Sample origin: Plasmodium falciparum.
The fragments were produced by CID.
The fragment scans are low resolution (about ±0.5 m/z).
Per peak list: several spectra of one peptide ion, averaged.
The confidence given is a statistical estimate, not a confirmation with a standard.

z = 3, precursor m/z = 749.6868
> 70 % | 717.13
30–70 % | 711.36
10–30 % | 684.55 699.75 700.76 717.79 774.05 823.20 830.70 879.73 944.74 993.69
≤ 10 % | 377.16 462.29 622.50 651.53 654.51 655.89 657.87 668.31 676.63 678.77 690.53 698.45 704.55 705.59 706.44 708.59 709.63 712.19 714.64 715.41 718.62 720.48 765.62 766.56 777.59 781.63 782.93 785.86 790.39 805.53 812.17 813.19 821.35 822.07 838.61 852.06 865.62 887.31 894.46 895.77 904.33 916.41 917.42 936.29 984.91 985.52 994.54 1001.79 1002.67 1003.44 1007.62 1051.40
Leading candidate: FNDILLNENKT[Phospho]LS[Phospho]LTHSK
Est. probability: 30%
Could also be: FNDILLNENKTLS[Phospho]LT[Phospho]HSK - 15%; FNDILLNENKTLS[Phospho]LTHS[Phospho]K - 15%; FNDILLNENKT[Phospho]LSLT[Phospho]HSK - 15%
Annotated peaks under the best match: 377.16: b3, 699.75: b12-H3PO4++, 717.13: precursor-H3PO4+++, 774.05: y13-H3PO4++, 782.93: b13-H3PO4++, 823.20: y13++ or b13-H2O++, 830.70: y14-H3PO4++ or b7, 879.73: y14++ or b14-H2O++, 887.31: y15-H3PO4++, 944.74: y16-H3PO4++, 993.69: y16++